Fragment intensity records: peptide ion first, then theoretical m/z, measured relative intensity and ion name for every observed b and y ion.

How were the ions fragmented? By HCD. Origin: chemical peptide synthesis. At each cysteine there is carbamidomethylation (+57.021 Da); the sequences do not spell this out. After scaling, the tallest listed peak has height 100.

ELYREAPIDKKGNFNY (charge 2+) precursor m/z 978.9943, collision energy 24
296.124 | 5.8 y2
443.193 | 4.2 y3
557.235 | 2.7 y4
562.298 | 7.8 b4
614.257 | 17.6 y5
672.370 | 26.5 b11(2+)
691.341 | 14.9 b5
700.880 | 7.9 b12(2+)
742.352 | 39.5 y6
757.902 | 29.2 b13(2+)
762.378 | 38.6 b6
776.399 | 4.6 y13(2+)
831.436 | 65.0 b14(2+)
857.931 | 5.5 y14(2+)
870.447 | 100.0 y7
888.457 | 90.9 b15(2+)
914.473 | 20.5 y15(2+)
972.515 | 18.4 b8
985.474 | 13.4 y8
1087.542 | 98.6 b9
1195.611 | 18.9 y10
1215.637 | 20.0 b10
1266.648 | 6.8 y11
1343.732 | 24.7 b11
1395.690 | 2.0 y12

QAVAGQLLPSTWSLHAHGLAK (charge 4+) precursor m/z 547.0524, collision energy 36
147.113 | 64.6 y1
218.150 | 10.4 y2
299.171 | 28.8 b3
370.208 | 18.2 b4
388.255 | 34.1 y4
427.230 | 31.2 b5
468.918 | 10.8 y13(3+)
525.314 | 19.0 y5
555.289 | 65.0 b6
560.307 | 14.3 y10(2+)
596.352 | 37.9 y6
610.830 | 39.9 y11(2+)
654.346 | 52.5 y12(2+)
668.373 | 70.9 b7
702.873 | 100.0 y13(2+)
733.410 | 46.4 y7
846.494 | 12.0 y8
933.526 | 35.1 y9
1220.653 | 15.0 y11

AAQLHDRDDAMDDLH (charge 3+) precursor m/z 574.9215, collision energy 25
143.081 | 8.5 b2
156.077 | 66.6 y1
269.161 | 36.7 y2
271.140 | 18.0 b3
384.188 | 4.9 y3
454.223 | 5.8 b8(2+)
511.736 | 17.4 b9(2+)
521.283 | 4.6 b5
544.227 | 4.9 y9(2+)
547.255 | 7.9 b10(2+)
601.741 | 15.6 y10(2+)
612.775 | 2.6 b11(2+)
630.255 | 2.7 y5
670.270 | 50.1 y11(2+)
701.292 | 8.0 y6
726.812 | 43.3 y12(2+)
727.802 | 100.0 b13(2+)
784.344 | 19.9 b14(2+)
790.842 | 21.7 y13(2+)